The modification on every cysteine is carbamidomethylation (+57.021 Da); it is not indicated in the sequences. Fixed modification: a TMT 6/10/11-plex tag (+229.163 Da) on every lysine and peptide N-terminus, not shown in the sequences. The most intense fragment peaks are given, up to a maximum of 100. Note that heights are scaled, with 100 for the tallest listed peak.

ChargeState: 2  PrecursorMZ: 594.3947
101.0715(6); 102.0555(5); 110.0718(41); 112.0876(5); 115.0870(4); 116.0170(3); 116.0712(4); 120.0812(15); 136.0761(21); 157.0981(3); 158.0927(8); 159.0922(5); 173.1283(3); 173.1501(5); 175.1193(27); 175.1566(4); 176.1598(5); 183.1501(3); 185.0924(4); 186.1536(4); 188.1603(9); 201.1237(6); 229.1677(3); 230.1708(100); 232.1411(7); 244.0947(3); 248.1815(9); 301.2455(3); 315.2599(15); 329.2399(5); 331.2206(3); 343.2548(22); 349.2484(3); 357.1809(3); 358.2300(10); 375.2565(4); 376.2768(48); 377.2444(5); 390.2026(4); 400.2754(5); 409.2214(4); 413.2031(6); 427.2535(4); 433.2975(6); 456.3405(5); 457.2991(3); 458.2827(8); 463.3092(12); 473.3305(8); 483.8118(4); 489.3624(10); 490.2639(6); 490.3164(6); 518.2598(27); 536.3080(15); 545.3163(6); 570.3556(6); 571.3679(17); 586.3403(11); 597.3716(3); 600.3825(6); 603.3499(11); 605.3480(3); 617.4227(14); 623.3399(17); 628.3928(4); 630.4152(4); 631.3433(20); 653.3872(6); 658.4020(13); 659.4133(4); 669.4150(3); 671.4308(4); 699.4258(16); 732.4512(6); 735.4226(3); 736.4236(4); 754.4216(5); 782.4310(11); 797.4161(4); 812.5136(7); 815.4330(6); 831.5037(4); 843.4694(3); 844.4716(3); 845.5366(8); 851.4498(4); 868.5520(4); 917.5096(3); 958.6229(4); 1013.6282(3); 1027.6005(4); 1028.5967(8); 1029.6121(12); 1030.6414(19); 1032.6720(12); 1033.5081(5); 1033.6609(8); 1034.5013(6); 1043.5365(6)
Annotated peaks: 230.1708: whole tag, 315.2599: a1, 343.2548: b1, 376.2768: y1, 456.3405: b2, 489.3624: y2, 571.3679: b3, 617.4227: y4, 628.3928: b4, 671.4308: a5, 699.4258: b5, 732.4512: y5, 812.5136: b6, 845.5366: y6
Top candidate: LLDGALK
How sure: very strong
Modifications: only the fixed ones; Molecular formula: C49[13C]8H100N10[15N]2O14; Calculated mass: 1186.7691 Da; Error: +4.8 ppm; Intensity explained: 31%; Observed mass: 1186.775 Da

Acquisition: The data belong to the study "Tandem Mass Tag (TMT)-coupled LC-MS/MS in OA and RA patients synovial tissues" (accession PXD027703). Species: Homo sapiens. Experimental condition: run type: fraction series; material: synovial tissue; mixed groups: rheumatoid arthritis pools and osteoarthritis pools; extract: high pH reversed-phase peptide fraction. Proteolysis: trypsin. Acquisition: HCD on Q Exactive.